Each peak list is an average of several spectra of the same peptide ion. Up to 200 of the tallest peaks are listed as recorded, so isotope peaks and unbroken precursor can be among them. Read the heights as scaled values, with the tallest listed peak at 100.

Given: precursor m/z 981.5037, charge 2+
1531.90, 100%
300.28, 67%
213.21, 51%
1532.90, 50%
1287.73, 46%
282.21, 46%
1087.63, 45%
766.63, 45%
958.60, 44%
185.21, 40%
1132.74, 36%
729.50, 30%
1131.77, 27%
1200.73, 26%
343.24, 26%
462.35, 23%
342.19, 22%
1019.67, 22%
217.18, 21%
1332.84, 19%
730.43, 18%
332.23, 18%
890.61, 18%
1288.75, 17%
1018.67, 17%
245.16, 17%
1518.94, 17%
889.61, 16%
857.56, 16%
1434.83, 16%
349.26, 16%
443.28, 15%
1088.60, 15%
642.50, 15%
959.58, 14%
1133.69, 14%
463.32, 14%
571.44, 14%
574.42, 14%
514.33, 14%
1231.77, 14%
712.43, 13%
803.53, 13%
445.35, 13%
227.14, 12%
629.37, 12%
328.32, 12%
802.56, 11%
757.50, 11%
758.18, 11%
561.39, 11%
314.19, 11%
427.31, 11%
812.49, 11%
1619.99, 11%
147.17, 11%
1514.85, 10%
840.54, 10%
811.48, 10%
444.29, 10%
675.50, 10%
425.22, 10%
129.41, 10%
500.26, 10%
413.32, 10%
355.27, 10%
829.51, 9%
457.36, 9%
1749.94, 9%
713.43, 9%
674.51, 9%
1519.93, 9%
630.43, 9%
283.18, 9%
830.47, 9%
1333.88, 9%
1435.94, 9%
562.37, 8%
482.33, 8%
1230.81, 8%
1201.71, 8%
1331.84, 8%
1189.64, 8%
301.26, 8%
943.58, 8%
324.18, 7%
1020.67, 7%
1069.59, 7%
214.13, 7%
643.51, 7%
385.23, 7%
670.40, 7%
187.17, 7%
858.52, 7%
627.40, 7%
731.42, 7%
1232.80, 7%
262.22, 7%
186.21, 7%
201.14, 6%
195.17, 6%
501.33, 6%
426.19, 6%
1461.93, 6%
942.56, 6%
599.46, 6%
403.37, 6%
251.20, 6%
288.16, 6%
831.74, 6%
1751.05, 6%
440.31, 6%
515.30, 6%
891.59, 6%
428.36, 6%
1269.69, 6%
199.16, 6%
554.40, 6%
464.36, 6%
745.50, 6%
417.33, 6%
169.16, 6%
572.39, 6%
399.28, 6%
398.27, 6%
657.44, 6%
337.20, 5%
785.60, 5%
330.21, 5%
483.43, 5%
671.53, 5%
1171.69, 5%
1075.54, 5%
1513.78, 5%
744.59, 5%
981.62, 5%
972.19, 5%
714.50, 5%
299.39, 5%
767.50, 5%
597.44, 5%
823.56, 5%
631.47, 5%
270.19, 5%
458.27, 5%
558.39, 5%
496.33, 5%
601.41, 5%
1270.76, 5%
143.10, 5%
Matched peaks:
y1+: 147.17
y3+: 343.24
y4+: 457.36
y5+: 571.44
y6+: 642.50
y7+: 729.50
y9+: 958.60
y10+: 1087.63
y11+: 1200.73
y12+: 1287.73
y13+: 1434.83
y14+: 1531.90
y14++: 766.63
y16+: 1749.94
b2+: 213.21
b3+: 300.28
b6+: 675.50
b15+: 1619.99
y4-NH3+: 440.31
y5-NH3+: 554.40
y7-NH3+: 712.43
y8-NH3+: 840.54
y10-H2O+: 1069.59
y12-H2O+: 1269.69
y14-H2O+: 1513.78
y14-NH3+: 1514.85
b2-H2O+: 195.17
b3-H2O+: 282.21
b4-H2O+: 413.32
b6-H2O+: 657.44
b7-H2O+: 744.59
a2+: 185.21
a4+: 403.37
y8+ or b8-H2O+: 857.56
y5+ iso1: 572.39
y6+ iso1: 643.51
y7+ iso1: 730.43
y9+ iso1: 959.58
y10+ iso1: 1088.60
y11+ iso1: 1201.71
y12+ iso1: 1288.75
y13+ iso1: 1435.94
y14+ iso1: 1532.90
y16+ iso1: 1751.05
Top candidate: LVSMPFSLETQSANNPVK
Probability: 0.99
Modified residues: none | Chemical formula: C86H140N22O28S | Monoisotopic mass: 1960.9928 Da | Matched intensity: 48% | Bonds covered: 14 of 17

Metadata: Organism(s): Zea mays. Fragmented by HCD. Fragment tolerance: 0.5 m/z.